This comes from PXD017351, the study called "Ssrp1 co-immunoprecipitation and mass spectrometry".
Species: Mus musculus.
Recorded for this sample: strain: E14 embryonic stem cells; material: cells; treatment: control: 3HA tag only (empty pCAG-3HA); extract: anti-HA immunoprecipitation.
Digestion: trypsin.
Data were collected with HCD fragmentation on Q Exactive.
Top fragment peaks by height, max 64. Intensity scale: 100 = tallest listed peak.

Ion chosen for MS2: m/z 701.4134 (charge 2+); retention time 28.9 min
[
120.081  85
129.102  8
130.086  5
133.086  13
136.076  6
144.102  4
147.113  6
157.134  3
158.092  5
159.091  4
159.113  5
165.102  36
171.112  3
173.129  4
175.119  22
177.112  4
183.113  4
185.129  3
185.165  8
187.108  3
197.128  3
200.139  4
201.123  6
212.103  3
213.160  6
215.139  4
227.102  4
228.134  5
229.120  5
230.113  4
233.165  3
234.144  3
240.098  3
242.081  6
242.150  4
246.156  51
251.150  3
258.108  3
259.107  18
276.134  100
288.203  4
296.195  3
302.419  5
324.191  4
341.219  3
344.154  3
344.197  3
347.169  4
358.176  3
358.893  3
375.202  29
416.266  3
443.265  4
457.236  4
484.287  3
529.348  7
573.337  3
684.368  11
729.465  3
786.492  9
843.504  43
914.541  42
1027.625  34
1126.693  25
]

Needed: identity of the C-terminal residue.
Arginine (R).

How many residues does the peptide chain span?
A total of 13 residues.

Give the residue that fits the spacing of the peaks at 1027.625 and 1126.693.
With a residue mass of 99.068, valine (V) matches the gap of 99.068.

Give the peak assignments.
175.12 = y1, 288.20 = y2, 416.27 = y3, 529.35 = y4, 729.47 = y6, 843.50 = y8, 914.54 = y9, 1027.63 = y10, 1126.69 = y11, 276.13 = b2, 375.20 = b3, 158.09 = y1-NH3, 259.11 = b2-NH3, 358.18 = b3-NH3, 157.13 = internal LA-CO, 173.13 = internal TV-CO, 183.11 = internal TV-H2O, 185.13 = internal LA, 185.17 = internal VL-CO, 200.14 = internal QV-CO, 201.12 = internal TV, 213.16 = internal VL, 228.13 = internal QV, 242.15 = internal LQ, 341.22 = internal QVL, 120.08 = F immonium

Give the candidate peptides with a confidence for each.
#1 FQVLAGGTVLQLR (prob. 99%)

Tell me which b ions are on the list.
b2 and b3.

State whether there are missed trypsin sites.
Missed cleavages: none.